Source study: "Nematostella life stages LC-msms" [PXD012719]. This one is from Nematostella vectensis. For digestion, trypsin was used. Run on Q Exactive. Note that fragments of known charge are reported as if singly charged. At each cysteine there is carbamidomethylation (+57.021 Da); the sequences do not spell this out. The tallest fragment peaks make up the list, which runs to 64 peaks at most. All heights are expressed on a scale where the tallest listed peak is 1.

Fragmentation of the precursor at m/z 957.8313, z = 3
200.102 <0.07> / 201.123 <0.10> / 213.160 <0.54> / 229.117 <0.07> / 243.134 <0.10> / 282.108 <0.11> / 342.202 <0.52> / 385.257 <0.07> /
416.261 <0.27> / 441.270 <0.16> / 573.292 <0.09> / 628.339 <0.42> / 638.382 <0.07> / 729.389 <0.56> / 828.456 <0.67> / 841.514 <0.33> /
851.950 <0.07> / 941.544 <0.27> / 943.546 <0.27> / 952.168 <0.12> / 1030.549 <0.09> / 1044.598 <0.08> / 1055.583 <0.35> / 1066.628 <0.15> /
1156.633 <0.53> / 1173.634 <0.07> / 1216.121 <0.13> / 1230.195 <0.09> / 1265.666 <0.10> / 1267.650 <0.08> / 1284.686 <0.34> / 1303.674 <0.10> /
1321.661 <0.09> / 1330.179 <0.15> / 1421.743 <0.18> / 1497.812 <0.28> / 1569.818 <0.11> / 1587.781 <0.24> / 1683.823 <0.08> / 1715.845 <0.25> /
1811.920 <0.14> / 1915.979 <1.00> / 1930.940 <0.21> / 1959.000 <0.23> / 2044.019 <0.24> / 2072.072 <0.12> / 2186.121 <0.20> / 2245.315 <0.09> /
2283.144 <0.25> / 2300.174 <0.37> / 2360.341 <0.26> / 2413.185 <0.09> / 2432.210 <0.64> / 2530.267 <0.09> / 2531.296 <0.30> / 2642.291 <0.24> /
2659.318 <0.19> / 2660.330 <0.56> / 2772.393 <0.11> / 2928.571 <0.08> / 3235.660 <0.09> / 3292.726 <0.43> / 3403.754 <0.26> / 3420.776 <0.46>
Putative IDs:
1. VIEVMNNLFKDFHQTNIVTPDQIR | 0.99
Modified residues: none
Theoretical neutral mass: 2870.4749 Da
Error: -1.0 ppm
Matched intensity: 63%
Bonds covered: 20 of 23
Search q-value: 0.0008
Organism: Nematostella vectensis
Precursor neutral mass: 2870.472 Da
Stretches of unproven order: P20-D21, Q22-R24
Ion assignments:
200.102 <0.07> unknown / 201.123 <0.10> int. VT / 213.160 <0.54> b2 / 229.117 <0.07> int. EV / 243.134 <0.10> int. IE / 282.108 <0.11> unknown / 342.202 <0.52> b3 / 385.257 <0.07> unknown /
416.261 <0.27> y3 / 441.270 <0.16> b4 / 573.292 <0.09> unknown / 628.339 <0.42> y5 / 638.382 <0.07> unknown / 729.389 <0.56> y6 / 828.456 <0.67> y7 / 841.514 <0.33> unknown /
851.950 <0.07> unknown / 941.544 <0.27> y8 / 943.546 <0.27> unknown / 952.168 <0.12> p-NH3³⁺ / 1030.549 <0.09> unknown / 1044.598 <0.08> unknown / 1055.583 <0.35> y9 / 1066.628 <0.15> unknown /
1156.633 <0.53> y10 / 1173.634 <0.07> unknown / 1216.121 <0.13> y20²⁺ / 1230.195 <0.09> unknown / 1265.666 <0.10> y21²⁺ / 1267.650 <0.08> y11-NH3 / 1284.686 <0.34> y11 / 1303.674 <0.10> b11 /
1321.661 <0.09> y22-NH3²⁺ / 1330.179 <0.15> y22²⁺ / 1421.743 <0.18> y12 / 1497.812 <0.28> unknown / 1569.818 <0.11> unknown / 1587.781 <0.24> b13 / 1683.823 <0.08> y14 / 1715.845 <0.25> b14 /
1811.920 <0.14> y15 / 1915.979 <1.00> unknown / 1930.940 <0.21> b16 / 1959.000 <0.23> y16 / 2044.019 <0.24> b17 / 2072.072 <0.12> y17 / 2186.121 <0.20> y18 / 2245.315 <0.09> unknown /
2283.144 <0.25> y19-NH3 / 2300.174 <0.37> y19 / 2360.341 <0.26> unknown / 2413.185 <0.09> y20-H2O / 2432.210 <0.64> unknown / 2530.267 <0.09> y21 / 2531.296 <0.30> unknown / 2642.291 <0.24> y22-NH3 /
2659.318 <0.19> y22 / 2660.330 <0.56> y22 M+1 / 2772.393 <0.11> y23 / 2928.571 <0.08> unknown / 3235.660 <0.09> unknown / 3292.726 <0.43> unknown / 3403.754 <0.26> unknown / 3420.776 <0.46> unknown